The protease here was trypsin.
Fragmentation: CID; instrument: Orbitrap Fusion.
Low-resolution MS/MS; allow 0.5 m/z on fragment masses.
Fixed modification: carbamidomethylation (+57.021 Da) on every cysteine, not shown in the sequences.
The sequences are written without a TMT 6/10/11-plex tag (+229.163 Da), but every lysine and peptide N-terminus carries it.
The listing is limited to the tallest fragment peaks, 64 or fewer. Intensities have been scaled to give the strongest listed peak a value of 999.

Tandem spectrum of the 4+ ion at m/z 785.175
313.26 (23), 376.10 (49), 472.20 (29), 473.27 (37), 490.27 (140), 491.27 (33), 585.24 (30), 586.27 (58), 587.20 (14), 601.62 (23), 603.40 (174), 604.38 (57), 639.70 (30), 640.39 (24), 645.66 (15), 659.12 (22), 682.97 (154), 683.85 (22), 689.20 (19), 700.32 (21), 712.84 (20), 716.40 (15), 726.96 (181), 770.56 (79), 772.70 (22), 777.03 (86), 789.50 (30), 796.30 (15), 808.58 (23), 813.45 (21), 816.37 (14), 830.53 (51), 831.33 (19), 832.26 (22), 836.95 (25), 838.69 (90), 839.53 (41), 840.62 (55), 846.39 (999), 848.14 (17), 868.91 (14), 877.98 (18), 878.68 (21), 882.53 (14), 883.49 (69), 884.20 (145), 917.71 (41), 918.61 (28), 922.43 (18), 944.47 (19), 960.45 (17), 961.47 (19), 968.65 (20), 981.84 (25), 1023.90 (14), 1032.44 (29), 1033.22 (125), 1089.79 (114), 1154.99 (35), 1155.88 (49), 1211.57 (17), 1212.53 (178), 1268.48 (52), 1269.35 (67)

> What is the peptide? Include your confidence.
* RLFAQLAGDDMEVSATELMNILNK, firm

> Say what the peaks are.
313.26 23 unassigned
376.10 49 y1
472.20 29 unassigned
473.27 37 y2-17
490.27 140 y2
491.27 33 y2 13C
585.24 30 unassigned
586.27 58 y3-17
587.20 14 y3-17 13C
601.62 23 unassigned
603.40 174 y3
604.38 57 y3 13C
639.70 30 unassigned
640.39 24 unassigned
645.66 15 unassigned
659.12 22 unassigned
682.97 154 unassigned
683.85 22 unassigned
689.20 19 unassigned
700.32 21 b4-17
712.84 20 unassigned
716.40 15 unassigned
726.96 181 unassigned
770.56 79 unassigned
772.70 22 unassigned
777.03 86 unassigned
789.50 30 unassigned
796.30 15 unassigned
808.58 23 unassigned
813.45 21 y5-17
816.37 14 unassigned
830.53 51 y5
831.33 19 unassigned
832.26 22 unassigned
836.95 25 unassigned
838.69 90 b13(2+)
839.53 41 unassigned
840.62 55 unassigned
846.39 999 y13(2+)
848.14 17 unassigned
868.91 14 unassigned
877.98 18 unassigned
878.68 21 unassigned
882.53 14 unassigned
883.49 69 unassigned
884.20 145 unassigned
917.71 41 b15(2+)
918.61 28 unassigned
922.43 18 unassigned
944.47 19 unassigned
960.45 17 unassigned
961.47 19 unassigned
968.65 20 unassigned
981.84 25 unassigned
1023.90 14 unassigned
1032.44 29 b17(2+)
1033.22 125 unassigned
1089.79 114 unassigned
1154.99 35 unassigned
1155.88 49 unassigned
1211.57 17 unassigned
1212.53 178 unassigned
1268.48 52 unassigned
1269.35 67 unassigned

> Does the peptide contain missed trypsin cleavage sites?
Cleavage was missed after R1, for a total of 1.

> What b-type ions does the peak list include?
b13, b15 and b17.